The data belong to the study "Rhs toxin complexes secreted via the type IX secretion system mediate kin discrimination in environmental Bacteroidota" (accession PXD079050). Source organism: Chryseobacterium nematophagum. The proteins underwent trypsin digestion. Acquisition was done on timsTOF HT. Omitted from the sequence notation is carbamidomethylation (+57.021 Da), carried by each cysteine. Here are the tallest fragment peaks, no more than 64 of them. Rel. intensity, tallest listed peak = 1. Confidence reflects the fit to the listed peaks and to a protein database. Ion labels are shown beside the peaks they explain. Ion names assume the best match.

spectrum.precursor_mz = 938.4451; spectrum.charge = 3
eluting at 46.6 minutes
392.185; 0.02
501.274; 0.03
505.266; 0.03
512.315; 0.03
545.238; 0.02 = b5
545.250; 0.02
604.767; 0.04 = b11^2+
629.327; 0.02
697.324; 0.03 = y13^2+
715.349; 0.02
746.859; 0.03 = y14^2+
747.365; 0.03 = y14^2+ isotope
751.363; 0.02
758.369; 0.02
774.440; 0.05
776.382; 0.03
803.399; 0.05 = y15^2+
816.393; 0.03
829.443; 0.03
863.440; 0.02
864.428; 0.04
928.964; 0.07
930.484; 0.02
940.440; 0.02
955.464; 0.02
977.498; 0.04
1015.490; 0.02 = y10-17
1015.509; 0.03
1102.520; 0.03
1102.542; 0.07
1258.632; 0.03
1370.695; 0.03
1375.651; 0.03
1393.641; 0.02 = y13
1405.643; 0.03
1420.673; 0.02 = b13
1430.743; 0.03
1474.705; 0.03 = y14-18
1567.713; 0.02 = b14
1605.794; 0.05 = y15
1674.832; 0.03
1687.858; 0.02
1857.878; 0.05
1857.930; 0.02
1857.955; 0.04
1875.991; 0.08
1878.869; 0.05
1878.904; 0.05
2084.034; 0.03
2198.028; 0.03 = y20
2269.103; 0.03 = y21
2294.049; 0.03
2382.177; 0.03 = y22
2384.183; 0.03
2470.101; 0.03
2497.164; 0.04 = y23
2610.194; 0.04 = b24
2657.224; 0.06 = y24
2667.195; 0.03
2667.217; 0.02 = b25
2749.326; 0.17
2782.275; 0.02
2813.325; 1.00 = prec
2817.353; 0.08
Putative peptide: GVCDLADKYDALVM[Oxidation]VDDSHATGFIGK
Confidence: 90%
Elemental formula: C121H189N31O42S2
Calculated monoisotopic mass: 2812.3048 Da
Precursor error: +3.1 ppm
Matched intensity: 50%
Cleavages seen: 11 of 25
From protein: 2-amino-3-ketobutyrate coenzyme A ligase (kbl, A0A3M7TGQ2)
Location: 195-220
Taxon: Chryseobacterium nematophagum
Order not shown by the fragments: G1-V2, D7-A11, V15-I24